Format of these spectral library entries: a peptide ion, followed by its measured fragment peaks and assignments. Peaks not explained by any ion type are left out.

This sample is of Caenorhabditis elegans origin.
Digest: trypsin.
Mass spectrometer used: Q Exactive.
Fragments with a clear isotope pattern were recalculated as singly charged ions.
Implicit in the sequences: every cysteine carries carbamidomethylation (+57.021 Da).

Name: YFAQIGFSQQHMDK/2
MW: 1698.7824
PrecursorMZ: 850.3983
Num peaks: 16
147.11 3 y1
200.10 23 int. AQ
283.14 52 a2
311.14 37 b2
347.17 8 int. FAQ
382.18 25 b3
510.24 13 b4
530.24 17 y4
651.30 4 y11-NH3++
769.34 4 y6-NH3
873.39 15 y7
1020.46 8 y8
1077.48 100 y9
1190.57 31 y10
1301.60 5 y11-NH3
1389.65 14 y12
Reliability: very high

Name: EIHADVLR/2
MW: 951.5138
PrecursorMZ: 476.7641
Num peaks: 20
158.09 3 y1-NH3
175.12 15 y1
181.11 3 int. HA-CO
209.10 6 int. HA
215.14 18 a2
251.15 2 int. IH
271.18 2 y2-NH3
288.20 1 y2
324.13 3 int. HAD
362.18 13 b3-H2O
380.19 6 b3
387.27 17 y3
423.20 2 int. HADV
433.22 3 b4-H2O
502.30 19 y4
548.24 2 b5-H2O
573.34 54 y5
647.32 2 b6-H2O
710.39 100 y6
823.48 3 y7
Reliability: very high